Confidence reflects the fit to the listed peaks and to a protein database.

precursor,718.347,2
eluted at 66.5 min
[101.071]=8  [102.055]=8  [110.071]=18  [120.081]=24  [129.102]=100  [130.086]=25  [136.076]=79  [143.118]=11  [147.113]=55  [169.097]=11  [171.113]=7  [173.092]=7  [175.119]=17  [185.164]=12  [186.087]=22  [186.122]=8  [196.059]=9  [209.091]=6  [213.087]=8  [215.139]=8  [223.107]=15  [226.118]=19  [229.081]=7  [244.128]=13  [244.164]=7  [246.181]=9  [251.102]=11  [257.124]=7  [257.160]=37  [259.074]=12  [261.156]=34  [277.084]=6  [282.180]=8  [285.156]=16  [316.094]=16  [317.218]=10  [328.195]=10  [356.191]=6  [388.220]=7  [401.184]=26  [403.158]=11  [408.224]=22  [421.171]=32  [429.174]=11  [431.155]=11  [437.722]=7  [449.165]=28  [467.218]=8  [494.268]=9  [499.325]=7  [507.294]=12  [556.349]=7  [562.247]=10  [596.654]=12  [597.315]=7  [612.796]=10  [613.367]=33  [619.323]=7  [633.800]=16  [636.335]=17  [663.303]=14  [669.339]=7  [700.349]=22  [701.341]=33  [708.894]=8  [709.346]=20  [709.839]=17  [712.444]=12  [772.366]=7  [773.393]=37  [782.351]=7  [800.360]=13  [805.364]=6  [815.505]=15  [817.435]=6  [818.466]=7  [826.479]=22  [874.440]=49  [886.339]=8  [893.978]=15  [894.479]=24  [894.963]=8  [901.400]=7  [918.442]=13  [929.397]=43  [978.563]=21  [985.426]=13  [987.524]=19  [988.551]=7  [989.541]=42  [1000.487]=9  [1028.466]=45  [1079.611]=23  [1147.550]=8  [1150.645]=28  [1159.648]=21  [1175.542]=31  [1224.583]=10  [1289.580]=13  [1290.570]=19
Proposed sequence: [Gln->pyro-Glu]-QSSYLTHEVFNK - almost certain
Modifications: cyclisation to pyroglutamate on the N-terminus; Formula: C65H94N16O21; Theoretical neutral mass: 1434.6779 Da; Bond coverage: 9 of 11; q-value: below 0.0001; Protein: Glycine dehydrogenase (decarboxylating) (gcvP, A0A6N2SGA2); Neutral mass: 1434.679 Da; Order taken from the database: Q1-S2, S3-Y4
Peak annotations: 147.113: y1 | 261.156: y2 | 408.224: y3 | 507.294: y4 | 636.335: y5 | 773.393: y6 | 874.440: y7 | 437.722: y7^2 | 987.524: y8 | 494.268: y8^2 | 619.323: y10^2 | 449.165: b4 | 562.247: b5 | 663.303: b6 | 800.360: b7 | 929.397: b8 | 1028.466: b9 | 1175.542: b10 | 1289.580: b11 | 129.102: y1-H2O | 130.086: y1-NH3 | 244.128: y2-NH3 | 431.155: b4-H2O | 782.351: b7-H2O | 421.171: a4 | 772.366: a7 | 901.400: a8 | 709.346: prec-H2O^2 | 709.839: prec-NH3^2 | 101.071: imm Q | 102.055: imm E | 110.071: imm H | 120.081: imm F | 136.076: imm Y
Likely also present: EM[Oxidation]GIYNVGGPGVVK (2+, m/z 718.37): 246.181: y2 | 277.084: b2 | 499.325: y5 | 556.349: y6 | 613.367: y7 | 826.479: y9 | 989.541: y10 | 1159.648: y12

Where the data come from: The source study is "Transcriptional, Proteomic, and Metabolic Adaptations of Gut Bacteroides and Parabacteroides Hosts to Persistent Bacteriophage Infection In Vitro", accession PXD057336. Proteins were digested with trypsin. Instrument: Orbitrap Exploris 480 (fragmentation by HCD).